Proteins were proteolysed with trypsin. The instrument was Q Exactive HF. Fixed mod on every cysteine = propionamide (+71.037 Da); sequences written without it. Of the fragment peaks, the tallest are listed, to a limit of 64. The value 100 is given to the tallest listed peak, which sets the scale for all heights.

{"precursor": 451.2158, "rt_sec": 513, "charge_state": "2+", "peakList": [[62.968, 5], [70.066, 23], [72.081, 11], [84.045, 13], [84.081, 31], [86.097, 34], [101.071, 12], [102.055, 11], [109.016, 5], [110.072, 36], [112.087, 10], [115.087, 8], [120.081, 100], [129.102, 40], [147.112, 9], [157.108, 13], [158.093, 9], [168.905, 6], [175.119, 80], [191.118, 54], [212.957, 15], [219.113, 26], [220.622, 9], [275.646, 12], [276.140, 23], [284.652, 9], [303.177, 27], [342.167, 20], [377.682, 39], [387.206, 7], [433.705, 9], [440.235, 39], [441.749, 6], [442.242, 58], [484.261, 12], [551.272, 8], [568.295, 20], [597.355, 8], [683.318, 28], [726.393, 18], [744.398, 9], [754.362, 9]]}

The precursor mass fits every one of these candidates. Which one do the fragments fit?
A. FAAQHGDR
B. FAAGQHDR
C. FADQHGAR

Answer: C (FADQHGAR). Matched ions (b and y): 6 for A, 6 for B and 11 for C.

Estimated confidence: 0.99
Explained peaks: 84.045: Imm-Q-NH3, 101.071: Imm-Q, 110.072: Imm-H, 112.087: Imm-R-NH3, 120.081: Imm-F, 157.108: y1-H2O, 158.093: y1-NH3, 175.119: y1, 191.118: a2, 219.113: b2, 220.622: y4++, 276.140: y5-NH3++, 284.652: y5++, 303.177: y3, 342.167: y6++, 377.682: y7++, 440.235: y4, 551.272: y5-NH3, 568.295: y5, 683.318: y6, 754.362: y7